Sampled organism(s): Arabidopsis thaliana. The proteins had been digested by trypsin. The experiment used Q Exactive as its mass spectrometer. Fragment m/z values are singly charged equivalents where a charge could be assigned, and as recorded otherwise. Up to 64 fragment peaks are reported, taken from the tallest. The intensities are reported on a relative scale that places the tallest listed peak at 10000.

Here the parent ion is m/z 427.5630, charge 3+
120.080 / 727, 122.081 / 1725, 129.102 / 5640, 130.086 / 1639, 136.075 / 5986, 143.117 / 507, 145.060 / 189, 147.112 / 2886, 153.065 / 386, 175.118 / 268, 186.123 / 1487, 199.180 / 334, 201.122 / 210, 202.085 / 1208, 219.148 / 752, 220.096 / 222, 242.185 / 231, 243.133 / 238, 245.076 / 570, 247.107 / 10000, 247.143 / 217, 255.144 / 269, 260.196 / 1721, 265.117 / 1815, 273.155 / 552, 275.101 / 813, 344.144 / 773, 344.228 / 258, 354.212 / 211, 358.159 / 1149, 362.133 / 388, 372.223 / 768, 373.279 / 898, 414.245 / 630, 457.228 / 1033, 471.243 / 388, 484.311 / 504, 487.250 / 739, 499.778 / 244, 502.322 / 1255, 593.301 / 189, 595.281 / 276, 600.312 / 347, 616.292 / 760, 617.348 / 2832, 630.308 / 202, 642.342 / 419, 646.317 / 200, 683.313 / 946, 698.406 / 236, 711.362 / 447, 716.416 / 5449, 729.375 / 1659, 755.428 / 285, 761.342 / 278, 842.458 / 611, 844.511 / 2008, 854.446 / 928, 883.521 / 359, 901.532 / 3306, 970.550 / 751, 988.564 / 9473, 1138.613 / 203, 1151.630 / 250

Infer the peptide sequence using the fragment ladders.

Precursor: m/z 427.5630; charge: 3+; neutral mass: 1279.667 Da.

Stepping through the y ions from the C-terminus, beginning from water plus a proton (19.018):
y1 147.112: +128.094 = K
y2 260.196: +113.084 = L/I
y3 373.279: +113.083 = L/I
y4 502.322: +129.043 = E
y5 617.348: +115.026 = D
y6 716.416: +99.068 = V
y7 844.511: +128.095 = K
y8 901.532: +57.021 = G
y9 988.564: +87.032 = S
y10 1151.630: +163.066 = Y
Spacing between the final y ion and MH+: 129.04 = E

The matched peptide is EYSGKVDELIK, calculated mass 1279.666 Da. These steps cannot tell L from I.

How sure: 0.99
Assigned peaks: 147.11 (y1 +K); 260.20 (y2 +I); 373.28 (y3 +L); 502.32 (y4 +E); 617.35 (y5 +D); 716.42 (y6 +V); 844.51 (y7 +K); 901.53 (y8 +G); 988.56 (y9 +S); 1151.63 (y10 +Y); 129.10 (y1-H2O); 130.09 (y1-NH3); 242.19 (y2-H2O); 484.31 (y4-H2O); 698.41 (y6-H2O); 414.25 (y7-NH3²⁺); 883.52 (y8-H2O); 970.55 (y9-H2O); 275.10 (b2-H2O); 362.13 (b3-H2O); 646.32 (b6-H2O); 761.34 (b7-H2O); 265.12 (a2); 145.06 (SG internal); 186.12 (GK internal); 243.13 (EL internal); 245.08 (DE internal); 255.14 (SGK-H2O internal); 273.16 (SGK internal); 344.14 (VDE internal); 358.16 (DEL internal); 372.22 (SGKV internal); 457.23 (VDEL internal); 471.24 (DELI internal); 136.08 (Y immonium)